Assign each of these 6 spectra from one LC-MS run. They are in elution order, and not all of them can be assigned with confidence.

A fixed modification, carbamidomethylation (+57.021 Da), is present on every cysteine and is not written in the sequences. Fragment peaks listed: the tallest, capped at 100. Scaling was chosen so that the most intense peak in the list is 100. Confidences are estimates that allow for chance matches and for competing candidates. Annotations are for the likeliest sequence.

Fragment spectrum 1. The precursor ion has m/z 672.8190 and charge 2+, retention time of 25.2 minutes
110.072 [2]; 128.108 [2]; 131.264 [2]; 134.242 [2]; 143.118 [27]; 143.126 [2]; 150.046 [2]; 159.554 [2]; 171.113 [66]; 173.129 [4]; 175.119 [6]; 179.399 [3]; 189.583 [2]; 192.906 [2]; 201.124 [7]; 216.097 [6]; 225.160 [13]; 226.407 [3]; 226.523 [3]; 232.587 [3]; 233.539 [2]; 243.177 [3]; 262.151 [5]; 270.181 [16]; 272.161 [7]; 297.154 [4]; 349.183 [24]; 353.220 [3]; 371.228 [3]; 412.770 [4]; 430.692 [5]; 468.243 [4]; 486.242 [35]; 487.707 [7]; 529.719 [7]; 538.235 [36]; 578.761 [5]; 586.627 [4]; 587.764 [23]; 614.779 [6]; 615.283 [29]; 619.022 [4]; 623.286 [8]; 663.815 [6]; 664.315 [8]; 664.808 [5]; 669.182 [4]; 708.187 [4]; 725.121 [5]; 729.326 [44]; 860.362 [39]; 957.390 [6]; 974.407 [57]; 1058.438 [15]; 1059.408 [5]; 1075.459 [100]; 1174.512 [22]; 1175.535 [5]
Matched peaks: [(110.072, "Imm-H"), (143.118, "a2"), (171.113, "b2"), (173.129, "int(VT-CO)"), (175.119, "y1"), (201.124, "int(VT)"), (216.097, "int(TN)"), (262.151, "y2"), (270.181, "b3"), (272.161, "int(AVT)"), (349.183, "y3"), (353.220, "b4-H2O"), (371.228, "b4"), (430.692, "y7^2"), (468.243, "b5-NH3"), (486.242, "y4"), (487.707, "y8^2"), (529.719, "y9-NH3^2"), (538.235, "y9^2"), (578.761, "y10-H2O^2"), (587.764, "y10^2"), (614.779, "y11-NH3^2"), (615.283, "y5"), (623.286, "y11^2"), (663.815, "p-H2O^2"), (664.315, "p-NH3^2"), (729.326, "y6"), (860.362, "y7"), (957.390, "y8-NH3"), (974.407, "y8"), (1058.438, "y9-NH3"), (1075.459, "y9"), (1174.512, "y10")]
Ranking:
- VAVTNMNEHSSR (confident)
Share of listed intensity explained: 88%; Residues the ladder does not order: none

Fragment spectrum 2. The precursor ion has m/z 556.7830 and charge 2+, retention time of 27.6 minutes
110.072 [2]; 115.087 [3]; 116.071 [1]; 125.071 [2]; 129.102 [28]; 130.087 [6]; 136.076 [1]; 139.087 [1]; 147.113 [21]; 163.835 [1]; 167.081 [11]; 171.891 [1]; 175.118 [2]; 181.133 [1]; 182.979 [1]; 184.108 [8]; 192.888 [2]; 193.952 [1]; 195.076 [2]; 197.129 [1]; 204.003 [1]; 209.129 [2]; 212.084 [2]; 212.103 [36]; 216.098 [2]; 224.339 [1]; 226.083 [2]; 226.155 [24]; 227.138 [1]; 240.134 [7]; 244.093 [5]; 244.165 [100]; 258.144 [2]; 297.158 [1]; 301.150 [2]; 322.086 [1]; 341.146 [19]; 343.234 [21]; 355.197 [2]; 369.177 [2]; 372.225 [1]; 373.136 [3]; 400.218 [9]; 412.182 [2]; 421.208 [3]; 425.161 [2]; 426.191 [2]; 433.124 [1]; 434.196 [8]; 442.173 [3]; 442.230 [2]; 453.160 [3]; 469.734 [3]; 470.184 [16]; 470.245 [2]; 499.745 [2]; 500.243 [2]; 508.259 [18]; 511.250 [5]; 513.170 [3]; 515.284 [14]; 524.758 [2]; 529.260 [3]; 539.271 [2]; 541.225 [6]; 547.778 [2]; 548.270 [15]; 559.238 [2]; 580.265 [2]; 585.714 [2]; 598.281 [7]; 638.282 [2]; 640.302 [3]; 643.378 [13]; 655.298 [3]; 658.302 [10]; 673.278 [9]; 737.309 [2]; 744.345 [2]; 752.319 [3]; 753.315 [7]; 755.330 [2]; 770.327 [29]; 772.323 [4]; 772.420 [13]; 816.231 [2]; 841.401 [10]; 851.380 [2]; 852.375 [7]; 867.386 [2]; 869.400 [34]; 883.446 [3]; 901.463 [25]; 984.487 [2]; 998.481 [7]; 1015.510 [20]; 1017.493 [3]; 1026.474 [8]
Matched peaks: [(129.102, "y1-H2O"), (130.087, "y1-NH3"), (147.113, "y1"), (184.108, "a2"), (195.076, "b2-NH3"), (197.129, "int(VP)"), (212.103, "b2"), (216.098, "int(NE-CO)"), (226.083, "int(NE-H2O)"), (226.155, "y2-H2O"), (227.138, "y2-NH3"), (244.093, "int(NE)"), (244.165, "y2"), (258.144, "y5^2"), (301.150, "int(KGD)"), (341.146, "b3"), (343.234, "y3"), (369.177, "int(GDVP)"), (373.136, "int(NEE)"), (400.218, "int(KGDV)"), (442.230, "y8-H2O^2"), (453.160, "b4-NH3"), (470.184, "b4"), (499.745, "y9-NH3^2"), (500.243, "y9-NH3^2+i"), (508.259, "y9^2"), (515.284, "y5"), (547.778, "p-H2O^2"), (548.270, "p-NH3^2"), (598.281, "b5"), (638.282, "b6-NH3"), (643.378, "y6"), (752.319, "b7-H2O"), (770.327, "b7"), (772.420, "y7"), (841.401, "a8"), (852.375, "b8-NH3"), (869.400, "b8"), (883.446, "y8-H2O"), (901.463, "y8"), (998.481, "y9-NH3"), (1015.510, "y9")]
Ranking:
- PNEEKGDVPK (confident)
Share of listed intensity explained: 77%; Residues the ladder does not order: G6-D7

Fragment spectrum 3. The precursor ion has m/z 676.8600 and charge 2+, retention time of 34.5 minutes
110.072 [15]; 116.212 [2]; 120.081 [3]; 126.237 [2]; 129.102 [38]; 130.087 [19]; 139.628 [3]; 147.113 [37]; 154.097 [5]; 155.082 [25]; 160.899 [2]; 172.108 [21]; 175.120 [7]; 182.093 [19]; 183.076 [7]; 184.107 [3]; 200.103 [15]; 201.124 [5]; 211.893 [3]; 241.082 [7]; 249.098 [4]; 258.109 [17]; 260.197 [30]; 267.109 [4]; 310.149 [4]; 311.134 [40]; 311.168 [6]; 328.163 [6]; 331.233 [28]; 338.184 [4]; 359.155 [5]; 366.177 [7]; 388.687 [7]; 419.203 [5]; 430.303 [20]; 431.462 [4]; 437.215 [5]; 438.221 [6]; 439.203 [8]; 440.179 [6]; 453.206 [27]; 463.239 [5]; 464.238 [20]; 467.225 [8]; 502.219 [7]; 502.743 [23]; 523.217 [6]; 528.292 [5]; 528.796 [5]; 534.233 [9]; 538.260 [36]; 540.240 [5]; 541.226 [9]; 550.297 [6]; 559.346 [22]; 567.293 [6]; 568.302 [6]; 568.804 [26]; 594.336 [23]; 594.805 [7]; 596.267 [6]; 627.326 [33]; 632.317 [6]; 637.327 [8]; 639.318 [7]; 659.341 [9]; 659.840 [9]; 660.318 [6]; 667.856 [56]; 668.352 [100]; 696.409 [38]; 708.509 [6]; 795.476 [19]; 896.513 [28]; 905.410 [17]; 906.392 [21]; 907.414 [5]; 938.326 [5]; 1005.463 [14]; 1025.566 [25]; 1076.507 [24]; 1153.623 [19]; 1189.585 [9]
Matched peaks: [(110.072, "Imm-H"), (129.102, "y1-H2O"), (130.087, "y1-NH3"), (147.113, "y1"), (172.108, "a2"), (182.093, "b2-H2O"), (183.076, "b2-NH3"), (200.103, "b2"), (201.124, "int(TV)"), (249.098, "int(HE-H2O)"), (258.109, "int(QE)"), (260.197, "y2"), (267.109, "int(HE)"), (310.149, "b3-H2O"), (311.134, "b3-NH3"), (328.163, "b3"), (331.233, "y3"), (338.184, "int(TVH)"), (359.155, "int(QET)"), (366.177, "int(VHE)"), (388.687, "b7-H2O^2"), (430.303, "y4"), (437.215, "int(HEVA)"), (440.179, "b4-NH3"), (453.206, "b8-H2O^2"), (467.225, "int(ETVH)"), (502.743, "b9-H2O^2"), (538.260, "b10-H2O^2"), (540.240, "b5-H2O"), (541.226, "b5-NH3"), (559.346, "y5"), (568.302, "y10-H2O^2"), (568.804, "y10-NH3^2"), (594.805, "b11-H2O^2"), (639.318, "b6-H2O"), (667.856, "p-H2O^2"), (668.352, "p-NH3^2"), (696.409, "y6"), (795.476, "y7"), (896.513, "y8"), (905.410, "b8-H2O"), (906.392, "b8-NH3"), (1005.463, "b9-NH3"), (1025.566, "y9"), (1076.507, "b10-NH3"), (1153.623, "y10"), (1189.585, "b11-NH3")]
Ranking:
- QAQETVHEVALK (confident)
Share of listed intensity explained: 77%; Residues the ladder does not order: Q1-A2

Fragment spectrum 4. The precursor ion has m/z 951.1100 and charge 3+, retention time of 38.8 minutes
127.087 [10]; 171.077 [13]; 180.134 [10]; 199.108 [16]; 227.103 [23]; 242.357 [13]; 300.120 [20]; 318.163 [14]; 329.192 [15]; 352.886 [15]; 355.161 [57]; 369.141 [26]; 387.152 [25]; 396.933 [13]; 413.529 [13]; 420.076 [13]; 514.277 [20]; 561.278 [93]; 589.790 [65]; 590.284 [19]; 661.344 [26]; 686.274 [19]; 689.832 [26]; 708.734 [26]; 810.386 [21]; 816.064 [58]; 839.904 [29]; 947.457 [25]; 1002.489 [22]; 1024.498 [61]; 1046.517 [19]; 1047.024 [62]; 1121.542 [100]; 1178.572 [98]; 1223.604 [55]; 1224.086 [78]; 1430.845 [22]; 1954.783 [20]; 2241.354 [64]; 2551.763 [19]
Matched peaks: [(199.108, "int(PE-CO)"), (227.103, "int(PE)"), (300.120, "b3-H2O"), (329.192, "y3"), (387.152, "b4-H2O"), (514.277, "y5"), (561.278, "y10^2"), (589.790, "y11^2"), (661.344, "y6"), (839.904, "y16^2"), (1002.489, "y19-NH3^2"), (1024.498, "y9"), (1046.517, "y20^2"), (1121.542, "y10"), (1178.572, "y11"), (1224.086, "y23^2")]
Ranking:
- ESTSPEQ(deam)AQTLGQDSLGPPEHFQGGPR (tentative)
- ESTSPEQAQ(deam)TLGQDSLGPPEHFQGGPR (doubtful)
- ESTSPEQAQTLGQ(deam)DSLGPPEHFQGGPR (doubtful)
The fragments leave the site open.

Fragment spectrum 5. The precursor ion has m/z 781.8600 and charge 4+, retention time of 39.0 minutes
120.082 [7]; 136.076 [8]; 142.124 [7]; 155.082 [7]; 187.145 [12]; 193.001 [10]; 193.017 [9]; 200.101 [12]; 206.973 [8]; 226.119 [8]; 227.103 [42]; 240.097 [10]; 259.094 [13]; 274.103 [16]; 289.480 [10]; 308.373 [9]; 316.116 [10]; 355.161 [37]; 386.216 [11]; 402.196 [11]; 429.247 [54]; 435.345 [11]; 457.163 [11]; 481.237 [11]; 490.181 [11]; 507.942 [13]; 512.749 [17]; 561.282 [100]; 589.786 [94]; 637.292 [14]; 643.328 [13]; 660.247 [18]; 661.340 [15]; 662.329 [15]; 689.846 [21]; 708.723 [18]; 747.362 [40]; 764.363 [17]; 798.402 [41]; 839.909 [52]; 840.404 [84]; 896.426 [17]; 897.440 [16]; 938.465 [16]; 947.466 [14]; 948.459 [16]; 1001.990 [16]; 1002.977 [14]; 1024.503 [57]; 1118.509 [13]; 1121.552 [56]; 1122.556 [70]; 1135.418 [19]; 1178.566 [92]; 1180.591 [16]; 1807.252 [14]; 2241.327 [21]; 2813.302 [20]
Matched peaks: [(120.082, "Imm-F"), (155.082, "int(GP)"), (227.103, "int(PE)"), (259.094, "int(EE)"), (274.103, "b3"), (316.116, "int(GEE)"), (355.161, "int(PEQ)"), (386.216, "y4"), (490.181, "b5"), (512.749, "y9^2"), (561.282, "y10^2"), (589.786, "y11^2"), (660.247, "b7-H2O"), (661.340, "y6"), (689.846, "y13^2"), (747.362, "y14^2"), (798.402, "y7"), (840.404, "y16^2"), (938.465, "y18-H2O^2"), (947.466, "y18^2"), (1002.977, "y19-NH3^2"), (1024.503, "y9"), (1121.552, "y10"), (1122.556, "y10+i"), (1178.566, "y11")]
Ranking:
- SGEESTSPEQAQTLGQ(deam)DSLGPPEHFQGGPR (tentative)
- SGEESTSPEQAQTLGQDSLGPPEHFQGGPR as its M+1 isotope (doubtful)
- SGEESTSPEQAQ(deam)TLGQDSLGPPEHFQGGPR (doubtful)
- SGEESTSPEQ(deam)AQTLGQDSLGPPEHFQGGPR (doubtful)

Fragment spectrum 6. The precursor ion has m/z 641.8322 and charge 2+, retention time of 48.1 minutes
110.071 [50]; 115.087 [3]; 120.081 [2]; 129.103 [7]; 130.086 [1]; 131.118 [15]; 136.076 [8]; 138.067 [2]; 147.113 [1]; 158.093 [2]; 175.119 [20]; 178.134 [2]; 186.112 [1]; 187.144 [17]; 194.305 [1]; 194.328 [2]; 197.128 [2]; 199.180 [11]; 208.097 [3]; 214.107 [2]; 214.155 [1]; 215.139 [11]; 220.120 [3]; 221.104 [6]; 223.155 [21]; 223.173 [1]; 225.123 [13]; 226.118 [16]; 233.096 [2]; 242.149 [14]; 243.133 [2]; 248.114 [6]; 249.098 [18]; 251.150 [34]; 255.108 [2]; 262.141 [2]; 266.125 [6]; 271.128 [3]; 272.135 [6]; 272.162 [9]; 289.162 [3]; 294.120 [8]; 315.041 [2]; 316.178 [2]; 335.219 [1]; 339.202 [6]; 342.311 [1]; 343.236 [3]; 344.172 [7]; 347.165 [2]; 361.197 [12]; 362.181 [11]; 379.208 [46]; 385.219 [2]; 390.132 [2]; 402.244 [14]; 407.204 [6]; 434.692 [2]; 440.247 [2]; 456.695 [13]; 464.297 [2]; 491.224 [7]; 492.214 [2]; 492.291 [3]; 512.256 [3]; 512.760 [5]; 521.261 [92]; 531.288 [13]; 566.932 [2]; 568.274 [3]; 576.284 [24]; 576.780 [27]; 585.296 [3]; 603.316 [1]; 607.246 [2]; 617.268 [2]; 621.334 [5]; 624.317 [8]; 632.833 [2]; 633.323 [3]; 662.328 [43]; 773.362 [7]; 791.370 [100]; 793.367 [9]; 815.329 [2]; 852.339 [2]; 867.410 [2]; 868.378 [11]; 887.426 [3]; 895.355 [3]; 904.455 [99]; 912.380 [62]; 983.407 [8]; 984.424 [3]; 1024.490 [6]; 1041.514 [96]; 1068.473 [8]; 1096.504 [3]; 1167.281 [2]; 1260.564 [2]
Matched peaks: [(110.071, "Imm-H"), (158.093, "y1-NH3"), (175.119, "y1"), (214.155, "a2"), (215.139, "int(LE-CO)"), (223.155, "int(HL-CO)"), (225.123, "b2-NH3"), (242.149, "b2"), (243.133, "int(LE)"), (251.150, "int(HL)"), (266.125, "int(QH)"), (272.135, "y2-NH3"), (289.162, "y2"), (361.197, "b3-H2O"), (362.181, "b3-NH3"), (379.208, "b3"), (385.219, "y3-NH3"), (390.132, "int(EME)"), (402.244, "y3"), (464.297, "a4"), (492.291, "b4"), (512.256, "y8-H2O^2"), (521.261, "y8^2"), (531.288, "y4"), (576.284, "y9-H2O^2"), (576.780, "y9-NH3^2"), (621.334, "b5"), (632.833, "p-H2O^2"), (633.323, "p-NH3^2"), (662.328, "y5"), (773.362, "y6-H2O"), (791.370, "y6"), (887.426, "y7-NH3"), (904.455, "y7"), (1024.490, "y8-NH3"), (1041.514, "y8")]
Ranking:
- IQHLEMELNR (confident)
Share of listed intensity explained: 69%; Residues the ladder does not order: I1-Q2

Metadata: The analysed material came from Homo sapiens. Fragmentation by HCD.